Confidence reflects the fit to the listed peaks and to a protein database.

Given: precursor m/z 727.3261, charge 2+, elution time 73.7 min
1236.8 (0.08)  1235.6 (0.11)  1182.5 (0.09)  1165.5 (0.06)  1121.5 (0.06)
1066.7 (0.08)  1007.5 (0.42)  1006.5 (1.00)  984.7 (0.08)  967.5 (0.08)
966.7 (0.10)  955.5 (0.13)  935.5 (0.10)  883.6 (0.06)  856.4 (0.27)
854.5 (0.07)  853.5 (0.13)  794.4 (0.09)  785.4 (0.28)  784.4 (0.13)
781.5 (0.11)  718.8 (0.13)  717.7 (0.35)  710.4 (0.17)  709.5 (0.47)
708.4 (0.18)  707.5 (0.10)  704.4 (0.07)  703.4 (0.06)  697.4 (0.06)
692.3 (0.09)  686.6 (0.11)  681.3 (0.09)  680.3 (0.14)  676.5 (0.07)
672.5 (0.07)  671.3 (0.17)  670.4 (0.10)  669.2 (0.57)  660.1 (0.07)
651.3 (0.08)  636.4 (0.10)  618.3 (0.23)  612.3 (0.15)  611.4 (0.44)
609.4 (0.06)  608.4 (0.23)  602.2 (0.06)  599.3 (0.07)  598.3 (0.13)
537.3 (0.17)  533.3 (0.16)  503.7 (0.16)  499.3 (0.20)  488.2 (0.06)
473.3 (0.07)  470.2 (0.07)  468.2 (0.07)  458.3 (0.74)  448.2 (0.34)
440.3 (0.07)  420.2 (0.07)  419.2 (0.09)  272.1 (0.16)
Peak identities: 272.1 -> y2+ +PR, 419.2 -> y3+ +F, 533.3 -> y4+ +N, 680.3 -> y5+ +F, 794.4 -> y6+ +N, 1006.5 -> y8+ +PD, 503.7 -> y8++, 1121.5 -> y9+ +D, 1235.6 -> y11+ +GG, 618.3 -> y11++, 448.2 -> b5+, 1182.5 -> b11+, 1165.5 -> b11-NH3+, 1007.5 -> y8+ 13C
Sequence: AFGGDPDNFNFPR (99%)
Molecular formula: C66H88N18O20 | Calculated mass: 1452.6422 Da | Error: -3.1 ppm | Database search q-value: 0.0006 | Neutral mass: 1452.638 Da | Termini: one end was not made by the enzyme | Order not fixed by the main ion series: A1-F2, P6-D7, P12-R13

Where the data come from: The material is from Myxococcus xanthus DK 1622. Proteomics of Myxococcus xanthus colony boundaries formed between wild-type DK1622 and the incompatible immunity mutant ΔMXAN_0049 on agar plates. Cells from the boundary zone are compared with cells from non-boundary interaction zones (DK1622 against DK1622 and ΔMXAN_0049 against ΔMXAN_0049), with three biological replicates each. Protein cleavage by trypsin. Acquired on LTQ Orbitrap Velos with CID. MS2 resolution: low (0.5 m/z tolerance).